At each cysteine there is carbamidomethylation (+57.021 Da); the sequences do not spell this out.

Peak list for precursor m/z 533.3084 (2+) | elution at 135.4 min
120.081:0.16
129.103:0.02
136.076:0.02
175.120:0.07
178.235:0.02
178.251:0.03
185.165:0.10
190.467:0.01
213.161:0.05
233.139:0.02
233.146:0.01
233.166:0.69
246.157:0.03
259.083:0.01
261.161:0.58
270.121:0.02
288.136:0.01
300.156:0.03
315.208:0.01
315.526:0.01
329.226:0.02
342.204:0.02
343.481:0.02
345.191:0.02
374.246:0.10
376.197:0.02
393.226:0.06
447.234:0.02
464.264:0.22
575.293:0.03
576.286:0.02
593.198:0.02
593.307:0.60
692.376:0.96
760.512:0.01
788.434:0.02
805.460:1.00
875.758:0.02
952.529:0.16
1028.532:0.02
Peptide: LFIVEAFAR, 99%
PTMs: none
Theoretical neutral mass: 1064.6019 Da
Matched intensity: 94%
Bonds covered: 8 of 8
Protein's organism: Caenorhabditis elegans
Neutral mass: 1064.602 Da
Order not shown by the fragments: none
Peak labels: {"120.081": "Imm-F", "175.120": "y1", "185.165": "int. IV-CO", "213.161": "int. IV", "233.166": "a2", "246.157": "y2", "261.161": "b2", "300.156": "int. VEA", "342.204": "int. IVE", "374.246": "b3", "376.197": "y3-NH3", "393.226": "y3", "447.234": "y4-NH3", "464.264": "y4", "575.293": "y5-H2O", "576.286": "y5-NH3", "593.307": "y5", "692.376": "y6", "788.434": "y7-NH3", "805.460": "y7", "952.529": "y8"}

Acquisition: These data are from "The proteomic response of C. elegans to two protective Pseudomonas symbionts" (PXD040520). Source organism: Caenorhabditis elegans. Conditions of this sample: material: whole body; genotype: wild type; treatment: Pseudomonas lurida MYb11; time: 12 h post L4 (young adult); medium: peptone-free medium plates. Enzyme: trypsin. Data were collected with HCD fragmentation on Orbitrap Fusion Lumos.